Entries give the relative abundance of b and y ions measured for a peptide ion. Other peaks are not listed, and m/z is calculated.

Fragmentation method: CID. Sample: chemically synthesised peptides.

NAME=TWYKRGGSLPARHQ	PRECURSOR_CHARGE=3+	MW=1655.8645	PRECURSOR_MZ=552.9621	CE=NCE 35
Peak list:
220.622(1) y3²⁺|256.140(1) y4²⁺
284.135(1) y2|288.134(20) b2
290.150(1) b4²⁺|304.667(21) y5²⁺
361.209(1) y6²⁺|368.200(1) b5²⁺
396.711(1) b6²⁺|425.222(1) b7²⁺
433.236(1) y8²⁺|440.236(1) y3
451.198(2) b3|468.738(1) b8²⁺
511.274(15) y4|525.280(19) b9²⁺
539.797(4) y10²⁺|573.806(1) b10²⁺
579.293(1) b4|603.844(12) y11²⁺
608.326(58) y5|609.325(19) b11²⁺
685.376(100) y12²⁺|687.375(12) b12²⁺
721.410(2) y6|755.905(26) b13²⁺
778.416(4) y13²⁺|792.415(1) b6
808.442(1) y7|849.437(1) b7
865.464(1) y8|922.485(2) y9
936.469(1) b8|1049.553(8) b9
1206.681(1) y11|1217.643(1) b11
1373.744(1) b12
END

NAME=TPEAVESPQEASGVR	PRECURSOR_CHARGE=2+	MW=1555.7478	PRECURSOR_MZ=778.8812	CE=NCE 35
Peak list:
274.187(1) y2|328.150(5) b3
331.209(3) y3|373.693(1) y7²⁺
399.187(15) b4|418.241(7) y4
422.220(1) y8²⁺|465.736(1) y9²⁺
489.278(9) y5|498.256(22) b5
530.257(1) y10²⁺|579.791(1) y11²⁺
615.310(1) y12²⁺|618.321(5) y6
627.298(30) b6|679.831(5) y13²⁺
714.330(17) b7|728.357(9) y14²⁺
746.379(5) y7|811.383(1) b8
843.432(77) y8|930.464(91) y9
939.442(2) b9|1059.506(100) y10
1068.484(4) b10|1139.521(4) b11
1158.575(33) y11|1226.554(2) b12
1229.612(14) y12|1283.575(1) b13
1358.655(6) y13|1382.643(4) b14
1455.707(1) y14
END

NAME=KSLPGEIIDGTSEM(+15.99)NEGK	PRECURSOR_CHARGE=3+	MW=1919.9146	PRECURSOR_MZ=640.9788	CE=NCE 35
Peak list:
204.134(16) y2|213.639(2) b4²⁺
216.134(4) b2|224.114(1) y4²⁺
242.150(1) b5²⁺|297.631(1) y5²⁺
306.671(1) b6²⁺|329.218(34) b3
333.177(13) y3|362.153(6) y6²⁺
363.213(9) b7²⁺|405.669(33) y7²⁺
419.755(64) b8²⁺|426.271(5) b4
447.220(38) y4|456.192(21) y8²⁺
477.269(38) b9²⁺|483.293(6) b5
484.703(31) y9²⁺|505.779(7) b10²⁺
542.217(56) y10²⁺|556.303(97) b11²⁺
594.255(37) y5|598.759(22) y11²⁺
599.819(40) b12²⁺|612.335(43) b6
655.301(34) y12²⁺|664.341(24) b13²⁺
719.822(6) y13²⁺|723.298(56) y6
725.419(100) b7|737.858(32) b14²⁺
748.333(5) y14²⁺|794.880(26) b15²⁺
796.859(44) y15²⁺|810.330(77) y7
838.503(57) b8|853.401(8) y16²⁺
859.401(96) b16²⁺|887.912(23) b17²⁺
896.917(11) y17²⁺|911.378(19) y8
953.530(39) b9|968.399(27) y9
1010.552(13) b10|1083.426(37) y10
1111.599(10) b11|1196.510(2) y11
1198.631(4) b12|1327.674(1) b13
END